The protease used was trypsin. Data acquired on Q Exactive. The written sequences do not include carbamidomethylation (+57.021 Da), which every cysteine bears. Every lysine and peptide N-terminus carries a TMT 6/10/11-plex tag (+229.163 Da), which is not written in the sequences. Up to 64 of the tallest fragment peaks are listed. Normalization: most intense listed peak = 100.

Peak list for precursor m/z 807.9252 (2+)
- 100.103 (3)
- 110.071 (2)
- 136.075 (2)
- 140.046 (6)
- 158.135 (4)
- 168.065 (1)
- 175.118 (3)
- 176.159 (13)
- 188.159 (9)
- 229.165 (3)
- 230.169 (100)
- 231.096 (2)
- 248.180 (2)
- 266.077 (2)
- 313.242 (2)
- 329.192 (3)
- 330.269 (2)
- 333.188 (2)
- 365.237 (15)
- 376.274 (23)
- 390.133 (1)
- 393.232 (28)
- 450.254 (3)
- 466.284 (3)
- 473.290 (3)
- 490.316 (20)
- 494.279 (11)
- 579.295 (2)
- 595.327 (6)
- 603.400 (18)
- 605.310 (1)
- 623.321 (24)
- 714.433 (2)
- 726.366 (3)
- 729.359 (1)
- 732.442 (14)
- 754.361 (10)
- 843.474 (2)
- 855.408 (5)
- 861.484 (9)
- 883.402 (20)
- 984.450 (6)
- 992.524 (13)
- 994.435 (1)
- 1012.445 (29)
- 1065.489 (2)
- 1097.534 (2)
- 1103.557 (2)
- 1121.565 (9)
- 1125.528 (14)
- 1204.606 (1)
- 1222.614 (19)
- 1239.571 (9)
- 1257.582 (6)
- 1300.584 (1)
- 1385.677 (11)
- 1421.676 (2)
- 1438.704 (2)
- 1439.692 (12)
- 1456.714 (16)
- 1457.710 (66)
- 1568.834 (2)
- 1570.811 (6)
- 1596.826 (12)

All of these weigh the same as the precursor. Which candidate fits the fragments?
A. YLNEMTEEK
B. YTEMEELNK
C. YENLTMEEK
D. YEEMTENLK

Option B.

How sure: secure, 99%
Labelled peaks: 376.274 is y1, 490.316 is y2, 603.400 is y3, 732.442 is y4, 861.484 is y5, 992.524 is y6, 1121.565 is y7, 1222.614 is y8, 393.232 is b1, 494.279 is b2, 623.321 is b3, 754.361 is b4, 883.402 is b5, 1012.445 is b6, 1125.528 is b7, 1239.571 is b8, 473.290 is y2-NH3, 714.433 is y4-H2O, 843.474 is y5-H2O, 1103.557 is y7-H2O, 1204.606 is y8-H2O, 605.310 is b3-H2O, 994.435 is b6-H2O, 365.237 is a1, 466.284 is a2, 595.327 is a3, 726.366 is a4, 855.408 is a5, 984.450 is a6, 1097.534 is a7, 231.096 is int TE, 390.133 is int EME, 136.075 is immonium Y, 230.169 is cleaved tag